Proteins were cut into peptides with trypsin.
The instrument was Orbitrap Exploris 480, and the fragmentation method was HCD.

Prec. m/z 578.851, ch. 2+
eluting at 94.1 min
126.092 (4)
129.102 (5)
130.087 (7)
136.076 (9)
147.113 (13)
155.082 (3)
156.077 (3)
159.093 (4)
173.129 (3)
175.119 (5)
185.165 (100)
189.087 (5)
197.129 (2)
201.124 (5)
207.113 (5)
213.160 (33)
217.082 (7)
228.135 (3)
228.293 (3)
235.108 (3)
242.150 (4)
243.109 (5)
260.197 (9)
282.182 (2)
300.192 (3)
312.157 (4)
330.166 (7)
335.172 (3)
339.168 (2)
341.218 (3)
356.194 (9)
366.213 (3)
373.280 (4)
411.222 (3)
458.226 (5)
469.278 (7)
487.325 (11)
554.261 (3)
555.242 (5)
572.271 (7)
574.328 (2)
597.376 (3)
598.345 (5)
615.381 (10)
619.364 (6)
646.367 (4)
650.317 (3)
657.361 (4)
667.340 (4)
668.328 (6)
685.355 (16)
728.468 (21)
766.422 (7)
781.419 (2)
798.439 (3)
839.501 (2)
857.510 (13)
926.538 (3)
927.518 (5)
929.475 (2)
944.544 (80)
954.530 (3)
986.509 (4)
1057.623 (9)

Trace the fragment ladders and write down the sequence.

Since the precursor at m/z 578.851 has charge 2+, its neutral mass is 1155.687 Da.

y-ion series, C-terminus onward, starting at 19.018 (water plus a proton):
y1 147.113: +128.095 = K
y2 260.197: +113.084 = L/I
y3 373.280: +113.083 = L/I
y4 487.325: +114.045 = N
y5 615.381: +128.056 = Q
y6 728.468: +113.087 = L/I
y7 857.510: +129.042 = E
y8 944.544: +87.034 = S
y9 1057.623: +113.079 = L/I
Beyond the last y ion, up to the whole peptide (MH+): 99.07 = V

Series: b; read from: N-terminus; start: a proton (1.007):
b2 213.160: +212.153 = possibly L/I + V
b3 300.192: +87.032 = S

VLSELQNLIK is the matched peptide, and its calculated mass is 1155.686 Da. Telling L from I takes more than these masses.

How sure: almost certain
Peak annotations:
129.102	y1-H2O
130.087	y1-NH3
147.113	y1
173.129	internal LS-CO
185.165	a2
189.087	internal SE-CO
201.124	internal LS
213.160	b2
217.082	internal SE
228.135	internal NL
242.150	internal LQ
243.109	internal QN
260.197	y2
282.182	b3-H2O
300.192	b3
312.157	internal LSE-H2O
330.166	internal LSE
341.218	internal NLI
356.194	internal LQN
373.280	y3
411.222	b4-H2O
458.226	internal SELQ
469.278	internal LQNL
487.325	y4
615.381	y5
728.468	y6
839.501	y7-H2O
857.510	y7
926.538	y8-H2O
927.518	y8-NH3
944.544	y8
1057.623	y9